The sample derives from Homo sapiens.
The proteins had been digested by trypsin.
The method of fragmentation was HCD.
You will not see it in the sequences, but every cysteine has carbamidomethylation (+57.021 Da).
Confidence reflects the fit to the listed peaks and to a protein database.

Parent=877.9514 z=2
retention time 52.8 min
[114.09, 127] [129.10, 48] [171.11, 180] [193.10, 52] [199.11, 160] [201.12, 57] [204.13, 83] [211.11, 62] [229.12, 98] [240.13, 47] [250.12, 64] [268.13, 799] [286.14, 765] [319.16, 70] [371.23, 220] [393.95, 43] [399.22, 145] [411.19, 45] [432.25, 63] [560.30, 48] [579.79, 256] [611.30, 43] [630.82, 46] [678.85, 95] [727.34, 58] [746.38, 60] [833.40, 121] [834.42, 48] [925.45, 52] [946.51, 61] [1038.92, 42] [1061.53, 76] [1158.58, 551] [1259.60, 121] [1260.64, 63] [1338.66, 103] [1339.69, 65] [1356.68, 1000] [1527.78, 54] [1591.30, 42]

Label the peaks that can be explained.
[(114.09, "a(1)"), (129.10, "y(1)-18"), (171.11, "internal-GL"), (199.11, "internal-PT"), (201.12, "a(2)"), (204.13, "y(2)"), (211.11, "b(2)-18"), (229.12, "b(2)"), (268.13, "b(3)-18"), (286.14, "b(3)"), (319.16, "y(3)"), (371.23, "a(4)"), (399.22, "b(4)"), (411.19, "internal-PTPD"), (432.25, "y(4)"), (560.30, "y(5)"), (579.79, "y(10)^2"), (611.30, "internal-PTPDLS"), (678.85, "y(12)^2"), (727.34, "internal-PDLSWQ"), (746.38, "y(6)"), (946.51, "y(8)"), (1061.53, "y(9)"), (1158.58, "y(10)"), (1338.66, "y(12)-18"), (1356.68, "y(12)")]

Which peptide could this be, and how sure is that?
(ac)-VSGLPTPDLSWQLDGK - 99%

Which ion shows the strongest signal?
You are looking at y(12) at m/z 1356.68, which corresponds to the last 12 residues (PTPDLSWQLDGK), charge 1+.